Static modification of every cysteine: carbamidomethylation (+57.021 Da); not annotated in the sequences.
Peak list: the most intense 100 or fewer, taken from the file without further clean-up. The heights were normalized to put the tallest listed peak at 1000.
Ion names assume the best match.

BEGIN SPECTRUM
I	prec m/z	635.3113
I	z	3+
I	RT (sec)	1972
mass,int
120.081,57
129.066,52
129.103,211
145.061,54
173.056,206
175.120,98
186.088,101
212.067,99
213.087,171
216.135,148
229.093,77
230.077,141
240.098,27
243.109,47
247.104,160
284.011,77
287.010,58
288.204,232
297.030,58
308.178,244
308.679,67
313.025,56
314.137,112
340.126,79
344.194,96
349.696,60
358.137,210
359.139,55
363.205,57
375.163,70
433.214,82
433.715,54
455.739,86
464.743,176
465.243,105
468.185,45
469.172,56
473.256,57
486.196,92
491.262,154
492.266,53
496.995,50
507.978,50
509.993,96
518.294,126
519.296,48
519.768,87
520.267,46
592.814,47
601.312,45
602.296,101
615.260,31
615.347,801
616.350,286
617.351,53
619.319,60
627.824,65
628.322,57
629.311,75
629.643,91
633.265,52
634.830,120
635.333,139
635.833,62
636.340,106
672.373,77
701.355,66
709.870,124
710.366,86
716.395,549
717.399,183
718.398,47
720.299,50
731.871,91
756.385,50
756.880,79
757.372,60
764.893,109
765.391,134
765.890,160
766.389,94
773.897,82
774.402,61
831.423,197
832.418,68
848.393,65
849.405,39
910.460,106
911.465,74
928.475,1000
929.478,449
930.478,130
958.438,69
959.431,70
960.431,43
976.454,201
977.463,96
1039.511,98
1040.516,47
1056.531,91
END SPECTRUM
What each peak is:
y8+ 928.475
y5+ 615.347
y6+ 716.395
y8+ 13C 929.478
y5+ 13C 616.350
y5++ 308.178
y2+ 288.204
y7+ 831.423
y6+ 13C 717.399
y8++ 464.743
internal PD 213.087
y8+ 13C2 930.478
y4+ 518.294
internal PDT 314.137
y8-H2O+ 910.460
y8++ 13C 465.243
y1+ 175.120
y9-NH3+ 1039.511
y9+ 1056.531
parent-H2O+++ 13C 629.643
y9-H2O++ 519.768
y8-H2O++ 455.739
parent-H2O+++ 629.311
y8-H2O+ 13C 911.465
b8-H2O+ 958.438
y5++ 13C 308.679
b7+ 848.393
y6-H2O++ 349.696
y5+ 13C2 617.351
y4+ 13C 519.296
y9-NH3+ 13C 1040.516
y6+ 13C2 718.398
y9-H2O++ 13C 520.267
Putative IDs:
1. [-17.0265]-QVSHPCRQPDTPTELR - 0.98
Theoretical neutral mass: 1902.9006 Da
Precursor mass error: +6.0 ppm
Bond coverage: 8 of 15
Taxon: Homo sapiens

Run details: Species of origin: Homo sapiens. The data were collected using HCD fragmentation.